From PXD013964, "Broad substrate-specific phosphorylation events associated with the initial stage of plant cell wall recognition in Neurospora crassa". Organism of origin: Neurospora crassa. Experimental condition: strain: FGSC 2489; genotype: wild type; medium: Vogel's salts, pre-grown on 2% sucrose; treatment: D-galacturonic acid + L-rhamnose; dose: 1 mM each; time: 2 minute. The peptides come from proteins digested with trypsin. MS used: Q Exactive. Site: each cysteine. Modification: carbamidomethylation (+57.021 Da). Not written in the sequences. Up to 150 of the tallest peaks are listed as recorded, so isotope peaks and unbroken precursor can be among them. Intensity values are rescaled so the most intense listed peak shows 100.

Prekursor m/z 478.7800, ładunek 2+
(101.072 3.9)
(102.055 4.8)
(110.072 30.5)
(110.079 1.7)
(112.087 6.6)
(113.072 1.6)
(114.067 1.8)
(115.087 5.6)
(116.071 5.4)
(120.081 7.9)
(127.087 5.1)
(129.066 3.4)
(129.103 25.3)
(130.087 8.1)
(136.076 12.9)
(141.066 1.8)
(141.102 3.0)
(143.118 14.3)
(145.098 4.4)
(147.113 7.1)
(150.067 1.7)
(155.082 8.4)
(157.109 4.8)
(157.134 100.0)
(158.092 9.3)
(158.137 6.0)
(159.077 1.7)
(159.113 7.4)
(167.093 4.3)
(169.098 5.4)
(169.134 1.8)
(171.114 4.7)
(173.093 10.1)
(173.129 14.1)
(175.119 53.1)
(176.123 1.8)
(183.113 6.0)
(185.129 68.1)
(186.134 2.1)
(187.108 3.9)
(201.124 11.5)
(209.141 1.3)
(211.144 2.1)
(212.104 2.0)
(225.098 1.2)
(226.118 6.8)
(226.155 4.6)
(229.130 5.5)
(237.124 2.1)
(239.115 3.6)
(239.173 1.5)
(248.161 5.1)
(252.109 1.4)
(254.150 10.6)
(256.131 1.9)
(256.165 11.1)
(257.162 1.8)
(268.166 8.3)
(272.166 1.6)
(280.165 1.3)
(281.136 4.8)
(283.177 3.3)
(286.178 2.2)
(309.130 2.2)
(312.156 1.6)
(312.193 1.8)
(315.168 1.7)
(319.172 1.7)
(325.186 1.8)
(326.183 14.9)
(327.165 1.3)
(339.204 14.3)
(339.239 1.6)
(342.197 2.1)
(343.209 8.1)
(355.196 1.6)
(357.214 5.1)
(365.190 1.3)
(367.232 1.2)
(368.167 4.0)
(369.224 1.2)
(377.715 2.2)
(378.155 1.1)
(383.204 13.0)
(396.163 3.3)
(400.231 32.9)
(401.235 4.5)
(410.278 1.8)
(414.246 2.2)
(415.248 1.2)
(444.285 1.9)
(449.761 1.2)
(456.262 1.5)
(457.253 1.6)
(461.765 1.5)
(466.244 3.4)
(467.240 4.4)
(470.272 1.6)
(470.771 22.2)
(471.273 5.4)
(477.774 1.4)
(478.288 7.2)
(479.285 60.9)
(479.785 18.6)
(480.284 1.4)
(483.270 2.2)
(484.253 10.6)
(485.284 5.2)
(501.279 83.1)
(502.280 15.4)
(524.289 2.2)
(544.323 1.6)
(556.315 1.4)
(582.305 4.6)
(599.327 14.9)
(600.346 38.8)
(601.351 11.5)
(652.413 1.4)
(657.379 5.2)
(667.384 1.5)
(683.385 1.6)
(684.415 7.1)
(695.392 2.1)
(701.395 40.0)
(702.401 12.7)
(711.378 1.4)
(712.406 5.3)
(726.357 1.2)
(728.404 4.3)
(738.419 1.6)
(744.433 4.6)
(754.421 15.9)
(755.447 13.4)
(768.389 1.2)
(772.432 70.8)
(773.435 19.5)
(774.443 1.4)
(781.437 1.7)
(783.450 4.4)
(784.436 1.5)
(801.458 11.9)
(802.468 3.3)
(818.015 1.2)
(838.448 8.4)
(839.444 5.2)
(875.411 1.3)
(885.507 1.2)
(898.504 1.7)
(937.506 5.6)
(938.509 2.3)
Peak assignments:
mz,ion
175.119,y1
343.209,y3
400.231,y4
501.279,y5
600.346,y6
701.395,y7
772.432,y8
185.129,b2
256.165,b3
357.214,b4
157.109,y1-H2O
158.092,y1-NH3
229.130,y2-NH3
326.183,y3-NH3
383.204,y4-NH3
483.270,y5-H2O
484.253,y5-NH3
683.385,y7-H2O
342.197,y7-H2O++
754.421,y8-H2O
377.715,y8-H2O++
339.204,b4-H2O
157.134,a2
470.272,precursor-NH3++
127.087,internal GP-CO
141.066,internal TG-H2O
141.102,internal PA-CO
145.098,internal AT-CO
155.082,internal GP
159.077,internal TG
169.098,internal PA
173.093,internal AT
173.129,internal TV-CO
183.113,internal TV-H2O
201.124,internal TV
226.118,internal GPA
256.131,internal TGP
268.166,internal LAT-H2O
286.178,internal LAT
327.165,internal TGPA
355.196,internal VTGP
112.087,imm. R-NH3
158.137,a2 isotope
176.123,y1 isotope
186.134,b2 isotope
401.235,y4 isotope
502.280,y5 isotope
601.351,y6 isotope
702.401,y7 isotope
773.435,y8 isotope
774.443,y8 2nd isotope
Likeliest peptide: ALATVTGPAR [99%]
Precursor mass error: +0.4 ppm | Explained intensity: 61% | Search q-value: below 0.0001 | Protein: Nicotinate-nucleotide pyrophosphorylase [carboxylating] (NCU02998, V5IRG7) | Location: 93-102 | Measured neutral mass: 955.545 Da